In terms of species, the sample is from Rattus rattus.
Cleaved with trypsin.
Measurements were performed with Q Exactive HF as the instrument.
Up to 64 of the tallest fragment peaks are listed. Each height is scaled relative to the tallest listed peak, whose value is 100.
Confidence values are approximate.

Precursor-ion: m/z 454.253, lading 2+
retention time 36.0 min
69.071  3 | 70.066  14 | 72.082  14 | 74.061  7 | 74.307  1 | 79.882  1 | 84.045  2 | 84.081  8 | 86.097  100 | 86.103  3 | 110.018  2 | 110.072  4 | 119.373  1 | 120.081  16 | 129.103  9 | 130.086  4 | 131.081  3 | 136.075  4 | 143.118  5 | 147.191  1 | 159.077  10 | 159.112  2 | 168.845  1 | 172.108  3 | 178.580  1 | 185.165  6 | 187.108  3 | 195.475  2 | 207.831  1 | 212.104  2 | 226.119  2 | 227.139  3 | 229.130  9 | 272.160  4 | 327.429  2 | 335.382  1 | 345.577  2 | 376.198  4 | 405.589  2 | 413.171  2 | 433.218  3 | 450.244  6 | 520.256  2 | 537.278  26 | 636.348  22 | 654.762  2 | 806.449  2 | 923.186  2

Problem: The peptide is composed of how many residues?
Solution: Length: 9 residues.

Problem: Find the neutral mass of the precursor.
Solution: Multiplying (m/z − 1.00728) by 2 gives a neutral mass of 906.491 Da.

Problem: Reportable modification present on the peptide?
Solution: No, none.

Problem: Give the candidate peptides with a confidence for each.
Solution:
#1 TGLQHLAPA [0.85]

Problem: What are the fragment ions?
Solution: 70.066 is immonium P | 74.061 is a_1 | 84.045 is immonium Q-NH3 | 86.097 is immonium L/I | 110.072 is immonium H | 131.081 is a_2 | 159.077 is b_2 | 187.108 is y_2 | 272.160 is b_3 | 450.244 is int. QHLA | 520.256 is b_5-NH3 | 537.278 is b_5 | 636.348 is y_6 | 806.449 is y_8

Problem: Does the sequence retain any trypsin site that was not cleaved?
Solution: None were missed.

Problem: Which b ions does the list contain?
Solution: b2, b3 and b5.

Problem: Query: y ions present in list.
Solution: y2, y6 and y8.